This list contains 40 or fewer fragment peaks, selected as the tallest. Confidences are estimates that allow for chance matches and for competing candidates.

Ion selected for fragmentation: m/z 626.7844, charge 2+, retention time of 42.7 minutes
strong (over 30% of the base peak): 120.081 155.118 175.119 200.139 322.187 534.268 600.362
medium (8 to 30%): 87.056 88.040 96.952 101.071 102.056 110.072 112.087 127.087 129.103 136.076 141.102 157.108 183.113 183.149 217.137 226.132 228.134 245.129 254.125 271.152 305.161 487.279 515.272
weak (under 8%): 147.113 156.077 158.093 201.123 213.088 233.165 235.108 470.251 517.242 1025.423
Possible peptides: {"NIFDNDPDFR": "leaning, 70%", "something else": "doubtful, 30%"}
Fragment annotation: 175.12 (y1+) | 322.19 (y2+) | 534.27 (y4+) | 1025.42 (y8+) | 228.13 (b2+) | 157.11 (y1-H2O+) | 158.09 (y1-NH3+) | 305.16 (y2-NH3+) | 517.24 (y4-NH3+) | 87.06 (a1+) | 200.14 (a2+) | 213.09 (internal DP) | 88.04 (imm. D) | 112.09 (imm. R-NH3) | 120.08 (imm. F)

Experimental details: Digestion of the proteins employed trypsin. Fragmentation | HCD.